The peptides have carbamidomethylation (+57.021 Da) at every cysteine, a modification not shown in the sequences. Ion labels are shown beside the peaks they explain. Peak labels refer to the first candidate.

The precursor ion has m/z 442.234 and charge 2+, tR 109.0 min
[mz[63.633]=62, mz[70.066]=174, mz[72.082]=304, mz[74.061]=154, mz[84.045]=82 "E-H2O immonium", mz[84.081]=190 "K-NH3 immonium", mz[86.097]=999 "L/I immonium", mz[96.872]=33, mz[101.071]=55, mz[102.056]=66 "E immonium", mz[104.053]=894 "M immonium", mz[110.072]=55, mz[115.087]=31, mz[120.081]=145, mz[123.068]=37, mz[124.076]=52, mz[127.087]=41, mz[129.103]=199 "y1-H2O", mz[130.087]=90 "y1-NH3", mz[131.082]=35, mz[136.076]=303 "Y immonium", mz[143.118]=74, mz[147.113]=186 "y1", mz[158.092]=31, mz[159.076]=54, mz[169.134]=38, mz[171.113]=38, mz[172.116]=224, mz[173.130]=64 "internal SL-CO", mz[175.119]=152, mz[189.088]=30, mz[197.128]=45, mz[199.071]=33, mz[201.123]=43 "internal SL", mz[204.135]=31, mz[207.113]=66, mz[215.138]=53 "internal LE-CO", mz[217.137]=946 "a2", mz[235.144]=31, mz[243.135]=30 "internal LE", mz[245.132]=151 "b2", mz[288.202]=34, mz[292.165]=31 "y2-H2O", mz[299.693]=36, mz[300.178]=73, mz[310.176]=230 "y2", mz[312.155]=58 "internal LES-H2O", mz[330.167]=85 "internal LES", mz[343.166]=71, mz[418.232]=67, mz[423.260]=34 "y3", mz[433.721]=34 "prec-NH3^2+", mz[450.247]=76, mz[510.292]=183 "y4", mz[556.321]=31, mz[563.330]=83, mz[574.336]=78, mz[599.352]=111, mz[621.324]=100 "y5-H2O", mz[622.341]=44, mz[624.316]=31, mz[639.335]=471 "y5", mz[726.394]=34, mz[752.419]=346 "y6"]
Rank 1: MLESLYK
Confidence: firm, 99%
Backbone bonds with an ion: 6 of 6
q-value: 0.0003
Measured neutral mass: 882.453 Da
Order taken from the database: none

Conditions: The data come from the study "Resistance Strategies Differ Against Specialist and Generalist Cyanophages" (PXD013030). Sample details: organism: Synechococcus; treatment: cyanophage infection. The proteins underwent trypsin digestion. The instrument was Q Exactive, and the fragmentation method was HCD.